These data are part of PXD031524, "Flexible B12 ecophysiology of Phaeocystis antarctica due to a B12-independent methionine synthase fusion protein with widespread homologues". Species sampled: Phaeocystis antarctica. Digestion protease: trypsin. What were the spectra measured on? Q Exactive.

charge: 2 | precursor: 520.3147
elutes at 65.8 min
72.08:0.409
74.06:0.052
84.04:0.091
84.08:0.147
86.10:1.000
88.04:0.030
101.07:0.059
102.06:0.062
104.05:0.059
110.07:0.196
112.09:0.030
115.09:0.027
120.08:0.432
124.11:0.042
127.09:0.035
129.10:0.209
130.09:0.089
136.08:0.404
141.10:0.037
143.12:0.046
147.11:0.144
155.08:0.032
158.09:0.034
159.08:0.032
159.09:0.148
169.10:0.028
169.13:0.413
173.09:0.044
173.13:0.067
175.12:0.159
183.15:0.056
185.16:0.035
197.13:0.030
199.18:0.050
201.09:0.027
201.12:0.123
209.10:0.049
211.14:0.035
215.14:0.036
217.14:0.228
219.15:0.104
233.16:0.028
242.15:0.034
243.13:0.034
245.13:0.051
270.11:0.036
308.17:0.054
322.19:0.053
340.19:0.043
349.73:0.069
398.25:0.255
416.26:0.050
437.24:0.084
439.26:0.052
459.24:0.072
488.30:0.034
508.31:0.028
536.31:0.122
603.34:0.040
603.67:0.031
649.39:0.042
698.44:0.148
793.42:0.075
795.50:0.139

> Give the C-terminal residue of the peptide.
Lysine, symbol K.

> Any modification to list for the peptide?
No reportable modification.

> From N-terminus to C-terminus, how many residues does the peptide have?
Its length is 9 residues.

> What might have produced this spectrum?
- LMPPIEVIK	very strong, 98%

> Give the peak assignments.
[(72.08, "imm(V)"), (84.04, "imm(E-H2O)"), (84.08, "imm(K-NH3)"), (86.10, "imm(L/I)"), (102.06, "imm(E)"), (104.05, "imm(M)"), (129.10, "y1-H2O+"), (130.09, "y1-NH3+"), (147.11, "y1+"), (217.14, "a2+"), (245.13, "b2+"), (340.19, "internal PIE"), (349.73, "y6++"), (398.25, "y7++"), (437.24, "internal PPIE"), (439.26, "internal PIEV"), (488.30, "y4+"), (536.31, "internal PPIEV"), (649.39, "internal PPIEVI"), (698.44, "y6+"), (795.50, "y7+")]

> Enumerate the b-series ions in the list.
b2.

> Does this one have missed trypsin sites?
None.

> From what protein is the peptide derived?
Mg-protoporphyrin IX chelatase (PANT1444_LOCUS14427, A0A7S0EX97), residues 58 to 66.

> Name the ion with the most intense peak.
You are looking at imm(L/I) at m/z 86.10, which corresponds to the immonium ion of leucine or isoleucine.